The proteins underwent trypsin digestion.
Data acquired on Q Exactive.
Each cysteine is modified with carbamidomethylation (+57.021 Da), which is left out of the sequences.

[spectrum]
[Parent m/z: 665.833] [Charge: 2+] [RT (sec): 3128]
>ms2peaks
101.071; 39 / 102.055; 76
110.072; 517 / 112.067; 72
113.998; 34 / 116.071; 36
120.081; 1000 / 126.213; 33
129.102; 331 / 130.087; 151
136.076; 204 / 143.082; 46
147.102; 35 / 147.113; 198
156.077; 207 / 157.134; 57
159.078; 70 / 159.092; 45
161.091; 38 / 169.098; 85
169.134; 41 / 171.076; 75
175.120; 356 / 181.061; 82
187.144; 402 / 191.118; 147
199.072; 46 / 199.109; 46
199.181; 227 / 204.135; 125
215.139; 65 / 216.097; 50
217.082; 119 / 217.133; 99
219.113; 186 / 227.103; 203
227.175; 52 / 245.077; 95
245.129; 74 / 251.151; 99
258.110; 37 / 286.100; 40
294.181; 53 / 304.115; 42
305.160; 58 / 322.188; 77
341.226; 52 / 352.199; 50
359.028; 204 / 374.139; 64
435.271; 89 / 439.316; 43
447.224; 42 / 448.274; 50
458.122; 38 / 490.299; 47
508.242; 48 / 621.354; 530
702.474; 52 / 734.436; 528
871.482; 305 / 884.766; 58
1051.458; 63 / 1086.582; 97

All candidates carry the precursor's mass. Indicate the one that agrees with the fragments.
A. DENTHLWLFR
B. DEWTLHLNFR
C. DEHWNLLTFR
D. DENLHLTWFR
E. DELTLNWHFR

Option A: DENTHLWLFR.

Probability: 0.99
Annotated peaks:
102.055: imm E
110.072: imm H
120.081: imm F
159.092: imm W
175.120: y1
216.097: int(NT)
217.082: a2
245.077: b2
251.151: int(HL)
305.160: y2-NH3
322.188: y2
352.199: int(THL)
435.271: y3
621.354: y4
734.436: y5
871.482: y6
1086.582: y8